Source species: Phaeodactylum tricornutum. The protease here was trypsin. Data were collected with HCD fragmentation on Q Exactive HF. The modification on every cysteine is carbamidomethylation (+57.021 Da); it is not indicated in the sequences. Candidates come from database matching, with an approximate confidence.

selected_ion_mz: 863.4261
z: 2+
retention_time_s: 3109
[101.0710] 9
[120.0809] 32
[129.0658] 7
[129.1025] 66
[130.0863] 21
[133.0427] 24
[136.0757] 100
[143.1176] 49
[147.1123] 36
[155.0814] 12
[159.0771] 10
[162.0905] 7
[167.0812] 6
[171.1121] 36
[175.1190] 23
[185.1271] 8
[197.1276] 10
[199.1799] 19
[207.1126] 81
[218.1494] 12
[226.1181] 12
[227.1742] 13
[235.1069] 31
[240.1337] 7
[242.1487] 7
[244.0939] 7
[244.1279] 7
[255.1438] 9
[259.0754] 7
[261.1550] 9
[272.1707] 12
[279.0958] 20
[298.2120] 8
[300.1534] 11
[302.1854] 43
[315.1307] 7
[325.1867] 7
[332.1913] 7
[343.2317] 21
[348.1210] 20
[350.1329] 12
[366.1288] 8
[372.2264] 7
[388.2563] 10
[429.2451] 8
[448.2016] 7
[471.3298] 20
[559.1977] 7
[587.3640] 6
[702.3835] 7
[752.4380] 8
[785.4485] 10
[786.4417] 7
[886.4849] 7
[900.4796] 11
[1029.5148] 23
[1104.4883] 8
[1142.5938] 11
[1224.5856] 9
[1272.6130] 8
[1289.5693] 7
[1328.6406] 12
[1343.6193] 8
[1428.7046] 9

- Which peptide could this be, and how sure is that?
  * SFYDAIEDAQDKPVK, very likely, 90%

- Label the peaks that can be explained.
  136.08 imm(Y)
207.11 a2
129.10 y1-H2O
147.11 y1
120.08 imm(F)
235.11 b2
1029.51 y9
130.09 y1-NH3
343.23 y3
471.33 y4
350.13 internal YDA
1142.59 y10
300.15 internal DAI
900.48 y8
785.45 y7
101.07 imm(Q)
315.13 internal DAQ

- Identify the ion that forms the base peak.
  That peak, m/z 136.0757, is imm(Y): the immonium ion of tyrosine.

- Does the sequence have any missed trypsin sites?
  None.

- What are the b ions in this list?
  b2.

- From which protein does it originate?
  Uncharacterized protein (PTTT1_LOCUS4324, A0A8J9WZW6), residues 64 to 78.